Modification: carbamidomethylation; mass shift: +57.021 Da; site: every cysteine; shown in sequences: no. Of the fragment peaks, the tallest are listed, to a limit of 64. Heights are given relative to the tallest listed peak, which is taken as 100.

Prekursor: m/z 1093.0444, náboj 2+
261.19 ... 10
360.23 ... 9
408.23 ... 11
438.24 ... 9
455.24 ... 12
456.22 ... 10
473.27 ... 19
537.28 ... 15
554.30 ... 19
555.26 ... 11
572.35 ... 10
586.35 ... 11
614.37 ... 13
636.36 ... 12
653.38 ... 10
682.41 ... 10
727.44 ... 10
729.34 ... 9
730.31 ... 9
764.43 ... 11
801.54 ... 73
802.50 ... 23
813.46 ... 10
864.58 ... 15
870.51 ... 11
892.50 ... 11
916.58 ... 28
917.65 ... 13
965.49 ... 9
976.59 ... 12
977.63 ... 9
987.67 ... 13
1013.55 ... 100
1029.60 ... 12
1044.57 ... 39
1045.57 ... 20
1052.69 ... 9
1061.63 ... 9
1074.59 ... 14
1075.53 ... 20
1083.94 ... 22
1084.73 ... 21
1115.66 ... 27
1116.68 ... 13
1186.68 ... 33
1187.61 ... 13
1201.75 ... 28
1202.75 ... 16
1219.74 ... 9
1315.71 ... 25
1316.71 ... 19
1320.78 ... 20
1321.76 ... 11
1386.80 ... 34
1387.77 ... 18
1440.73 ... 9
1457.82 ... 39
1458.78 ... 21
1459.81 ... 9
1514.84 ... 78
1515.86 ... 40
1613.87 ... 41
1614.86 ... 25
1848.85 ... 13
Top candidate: GNAETVVGAAEAAGAN[Deamidated]GGTIINAR
Probability: 95%
Monoisotopic mass: 2184.0771 Da
Error: -1.3 ppm
Matched intensity: 61%
Cleavages seen: 13 of 23
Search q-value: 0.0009
Observed mass: 2184.074 Da
Order taken from the database: G1-V6, G17-T19, N22-R24
Fragment ions:
* 360.23 = y3
* 455.24 = b5-H2O
* 473.27 = b5 or y4
* 554.30 = b6-H2O
* 572.35 = b6
* 586.35 = y5
* 653.38 = b7-H2O
* 727.44 = y7-NH3
* 729.34 = y16++
* 801.54 = y8
* 802.50 = y8 13C
* 870.51 = b10
* 916.58 = y9
* 917.65 = y9 13C
* 987.67 = y10
* 1044.57 = y11
* 1045.57 = y11 13C
* 1083.94 = precursor-H2O++
* 1115.66 = y12
* 1116.68 = y12 13C
* 1186.68 = y13
* 1187.61 = y13 13C
* 1315.71 = y14
* 1316.71 = y14 13C
* 1386.80 = y15
* 1387.77 = y15 13C
* 1457.82 = y16
* 1458.78 = y16 13C
* 1514.84 = y17
* 1515.86 = y17 13C
* 1613.87 = y18
* 1614.86 = y18 13C

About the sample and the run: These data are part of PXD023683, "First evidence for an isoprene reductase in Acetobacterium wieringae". Recorded for this sample: organism: enrichment culture (Acetobacterium wieringae and Comamonas sp.); material: cells; medium: H2/bicarbonate minimal medium; treatment: isoprene; time: 10 days. enzyme=trypsin. Instrument used: Orbitrap Fusion Lumos. Fragmentation used: HCD. Fragments were measured at unit resolution, so match them within 0.5 m/z.